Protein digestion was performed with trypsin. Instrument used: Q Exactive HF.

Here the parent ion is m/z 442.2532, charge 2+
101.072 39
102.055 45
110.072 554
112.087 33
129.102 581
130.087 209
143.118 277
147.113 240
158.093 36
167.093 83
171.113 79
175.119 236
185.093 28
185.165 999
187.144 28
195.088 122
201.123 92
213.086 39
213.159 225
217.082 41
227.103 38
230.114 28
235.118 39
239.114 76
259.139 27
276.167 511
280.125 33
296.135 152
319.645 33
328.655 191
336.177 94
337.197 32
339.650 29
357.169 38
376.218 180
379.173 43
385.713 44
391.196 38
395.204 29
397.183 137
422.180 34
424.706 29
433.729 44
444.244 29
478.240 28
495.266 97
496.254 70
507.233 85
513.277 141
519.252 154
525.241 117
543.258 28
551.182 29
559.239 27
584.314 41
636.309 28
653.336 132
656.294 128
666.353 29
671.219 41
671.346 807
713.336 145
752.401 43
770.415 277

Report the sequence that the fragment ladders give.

Neutral precursor mass: 882.492 Da, from m/z 442.2532 at charge 2+.

Here is the y series, read from the C-terminus and starting from water plus a proton (19.018):
y1 147.113: +128.095 = K
y3 376.218: +229.105 = a gap that fits Q + T (order open)
y4 513.277: +137.059 = H
y5 584.314: +71.037 = A
y6 671.346: +87.032 = S
y7 770.415: +99.069 = V
Subtract the last y ion from the whole peptide (MH+): 113.08 = L/I

From these steps alone: LVSAH[gap 229.105]K. Each L may be isoleucine.

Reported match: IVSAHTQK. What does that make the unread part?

229.105 Da is TQ, whose residues add up to 229.106.
The whole peptide comes to 882.492 Da, against 882.492 measured.

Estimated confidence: 0.99
Identified fragments: y1 147.113, y3 376.218, y4 513.277, y5 584.314, y6 671.346, y6^2+ 336.177, y7 770.415, y7^2+ 385.713, b2 213.159, y1-H2O 129.102, y1-NH3 130.087, y4-H2O 495.266, y4-NH3 496.254, y6-H2O 653.336, y7-H2O 752.401, a2 185.165, internal TQ 230.114, internal HT 239.114, internal SAH 296.135, internal VSAH 395.204, internal SAHT 397.183, immonium Q 101.072, immonium H 110.072